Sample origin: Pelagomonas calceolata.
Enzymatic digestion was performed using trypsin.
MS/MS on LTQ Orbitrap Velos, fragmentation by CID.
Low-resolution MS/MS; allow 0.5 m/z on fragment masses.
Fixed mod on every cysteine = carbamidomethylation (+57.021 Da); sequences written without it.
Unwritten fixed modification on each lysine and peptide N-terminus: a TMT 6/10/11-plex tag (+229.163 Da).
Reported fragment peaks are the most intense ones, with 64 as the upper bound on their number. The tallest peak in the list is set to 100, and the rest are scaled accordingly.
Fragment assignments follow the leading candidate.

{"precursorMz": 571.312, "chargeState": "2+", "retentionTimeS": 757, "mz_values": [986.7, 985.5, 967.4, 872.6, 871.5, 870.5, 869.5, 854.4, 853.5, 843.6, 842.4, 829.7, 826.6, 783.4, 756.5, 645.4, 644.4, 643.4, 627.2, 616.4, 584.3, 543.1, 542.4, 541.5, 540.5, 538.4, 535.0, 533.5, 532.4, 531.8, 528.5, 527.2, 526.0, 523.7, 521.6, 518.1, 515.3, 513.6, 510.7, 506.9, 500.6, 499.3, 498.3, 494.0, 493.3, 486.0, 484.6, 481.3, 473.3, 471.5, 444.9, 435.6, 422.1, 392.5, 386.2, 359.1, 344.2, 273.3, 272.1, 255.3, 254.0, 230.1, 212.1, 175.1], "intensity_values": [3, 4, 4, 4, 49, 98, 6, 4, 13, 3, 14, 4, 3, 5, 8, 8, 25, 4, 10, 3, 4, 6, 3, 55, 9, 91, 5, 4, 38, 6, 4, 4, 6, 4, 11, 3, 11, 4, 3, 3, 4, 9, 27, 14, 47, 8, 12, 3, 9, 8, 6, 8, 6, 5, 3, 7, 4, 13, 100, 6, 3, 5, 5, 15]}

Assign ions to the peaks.
y1 (175.1), y2 (272.1), y5 (627.2), y6 (783.4), b1 (359.1), b2 (515.3), b3 (644.4), b5 (870.5), b6 (967.4), y4-NH3 (481.3), a3 (616.4), a5 (842.4), b2-NH3 or y4 (498.3), b3 isotope (645.4), b5 isotope (871.5)

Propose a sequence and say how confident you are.
EREPEPR [95%]

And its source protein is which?
RRM domain-containing protein (PECAL_2P02320, A0A8J2SCQ1), residues 160 to 166.

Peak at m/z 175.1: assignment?
The signal at m/z 175.1 is annotated y1: the last residue (R), charge 1+.

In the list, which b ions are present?
b1, b2, b3, b5 and b6.